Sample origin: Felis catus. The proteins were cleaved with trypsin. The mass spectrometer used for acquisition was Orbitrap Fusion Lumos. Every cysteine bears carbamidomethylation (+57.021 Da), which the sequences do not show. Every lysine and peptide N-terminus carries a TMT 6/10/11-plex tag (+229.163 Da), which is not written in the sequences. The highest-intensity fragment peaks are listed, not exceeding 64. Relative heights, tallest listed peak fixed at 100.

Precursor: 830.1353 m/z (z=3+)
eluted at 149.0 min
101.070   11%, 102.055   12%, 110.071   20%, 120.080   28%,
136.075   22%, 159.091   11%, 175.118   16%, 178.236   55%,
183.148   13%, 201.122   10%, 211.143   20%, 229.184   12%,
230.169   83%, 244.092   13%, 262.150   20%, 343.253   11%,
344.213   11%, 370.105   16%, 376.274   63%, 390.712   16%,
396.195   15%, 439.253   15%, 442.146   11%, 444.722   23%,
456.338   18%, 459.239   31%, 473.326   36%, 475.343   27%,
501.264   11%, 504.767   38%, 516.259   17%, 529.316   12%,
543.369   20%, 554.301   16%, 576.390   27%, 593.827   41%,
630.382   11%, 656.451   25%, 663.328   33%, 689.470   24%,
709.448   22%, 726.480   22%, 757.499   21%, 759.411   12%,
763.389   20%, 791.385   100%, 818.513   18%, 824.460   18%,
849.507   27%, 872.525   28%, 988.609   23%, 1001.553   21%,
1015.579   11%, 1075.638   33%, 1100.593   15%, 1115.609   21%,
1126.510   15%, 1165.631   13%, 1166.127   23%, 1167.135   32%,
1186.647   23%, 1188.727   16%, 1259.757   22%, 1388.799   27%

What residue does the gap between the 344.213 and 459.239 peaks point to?
Spacing 115.026 -> aspartate (D), residue mass 115.027.

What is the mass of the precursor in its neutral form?
The m/z less the proton mass (1.00728), all multiplied by 3, is 2487.384 Da.

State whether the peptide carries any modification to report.
No.

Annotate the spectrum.
101.07 → imm(Q)
102.06 → imm(E)
120.08 → imm(F)
136.08 → imm(Y)
183.15 → internal PL-CO
201.12 → internal LS
211.14 → internal PL
230.17 → intact tag
344.21 → b1
376.27 → y1
439.25 → internal PLVE
459.24 → b2
473.33 → y2
516.26 → b3
529.32 → y7-H2O²⁺
630.38 → y9²⁺
663.33 → b4
709.45 → y4-NH3
726.48 → y4
763.39 → a5
791.39 → b5
824.46 → parent-NH3³⁺
849.51 → y13²⁺
988.61 → y6
1015.58 → y16²⁺
1075.64 → y7
1100.59 → b8
1188.73 → y8
1259.76 → y9
1388.80 → y10

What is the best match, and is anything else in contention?
NDGFQPLVEALSYVPRPK 99%